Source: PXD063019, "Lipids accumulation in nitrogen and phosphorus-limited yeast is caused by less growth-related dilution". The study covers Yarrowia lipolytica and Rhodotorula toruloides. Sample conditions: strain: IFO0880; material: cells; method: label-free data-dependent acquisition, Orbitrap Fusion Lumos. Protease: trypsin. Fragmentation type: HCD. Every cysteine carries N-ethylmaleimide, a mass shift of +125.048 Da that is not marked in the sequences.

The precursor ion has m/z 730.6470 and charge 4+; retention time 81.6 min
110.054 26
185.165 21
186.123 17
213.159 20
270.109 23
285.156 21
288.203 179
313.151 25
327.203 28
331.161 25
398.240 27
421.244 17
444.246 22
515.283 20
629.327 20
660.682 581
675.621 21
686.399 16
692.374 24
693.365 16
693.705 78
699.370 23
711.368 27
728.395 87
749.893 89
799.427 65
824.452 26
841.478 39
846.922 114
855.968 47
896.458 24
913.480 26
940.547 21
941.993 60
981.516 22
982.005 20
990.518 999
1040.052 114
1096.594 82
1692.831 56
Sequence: TTQLANVLVPGDLVTFHTGDRIPADIR (99%)
Mods: none
Monoisotopic mass: 2918.5614 Da
Backbone bonds with an ion: 14 of 26
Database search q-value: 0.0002
Peak labels:
ion	m/z
int(VL-28)	185.165
int(VL)	213.159
int(PGD)	270.109
int(ANV)	285.156
y2	288.203
b3-18	313.151
int(NVL)	327.203
b3	331.161
int(LANV)	398.240
b4	444.246
b5	515.283
b6	629.327
y18(3+)	660.682
y19(3+)	693.705
y12(2+)	699.370
b7-17	711.368
b7	728.395
y13(2+)	749.893
y14(2+)	799.427
b8-17	824.452
b8	841.478
y15(2+)	855.968
y16(2+)	913.480
b9	940.547
y17(2+)	941.993
y18-18(2+)	981.516
y18-17(2+)	982.005
y18(2+)	990.518
y19(2+)	1040.052
y20(2+)	1096.594